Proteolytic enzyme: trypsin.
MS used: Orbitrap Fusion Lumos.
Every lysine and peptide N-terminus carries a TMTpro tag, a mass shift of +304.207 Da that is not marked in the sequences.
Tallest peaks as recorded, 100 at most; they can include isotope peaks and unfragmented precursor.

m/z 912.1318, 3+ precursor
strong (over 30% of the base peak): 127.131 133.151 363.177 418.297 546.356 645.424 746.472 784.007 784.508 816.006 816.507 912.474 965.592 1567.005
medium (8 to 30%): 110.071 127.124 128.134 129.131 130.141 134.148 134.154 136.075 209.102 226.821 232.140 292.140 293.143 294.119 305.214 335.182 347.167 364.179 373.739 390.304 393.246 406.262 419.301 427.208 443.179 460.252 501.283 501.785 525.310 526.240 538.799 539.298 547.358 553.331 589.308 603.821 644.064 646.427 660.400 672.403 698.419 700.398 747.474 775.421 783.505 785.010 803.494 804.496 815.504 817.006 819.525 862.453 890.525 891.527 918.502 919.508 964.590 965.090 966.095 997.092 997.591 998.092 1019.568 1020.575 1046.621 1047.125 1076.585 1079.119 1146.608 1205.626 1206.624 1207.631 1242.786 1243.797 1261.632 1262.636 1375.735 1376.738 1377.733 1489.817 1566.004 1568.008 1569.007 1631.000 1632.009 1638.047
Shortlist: {"INGADSLGNDPETDLPVYVLN(deam)GR": 0.90}
Formula: C112[13C]7H189N29[15N]2O42
Monoisotopic mass: 2733.3782 Da
Explained intensity: 23%
Bonds covered: 10 of 22
From protein: DNA topoisomerase 1 (topA, Q6MP96)
Location: 665-687
Peak assignments: 133.151: tag reporter; 418.297: b1; 127.131: tag reporter; 134.154: tag reporter; 127.124: tag reporter; 134.148: tag reporter; 232.140: y2; 918.502: y8; 128.134: tag reporter; 130.141: tag reporter; 129.131: tag reporter; 862.453: b6; 136.075: Imm-Y; 775.421: b5; 1261.632: b10; 347.167: y3; 460.252: y4; 919.508: y8 iso1; 305.214: intact tag; 1262.636: b10 iso1; 419.301: b1 iso1; 1146.608: b9; 390.304: a1; 660.400: b4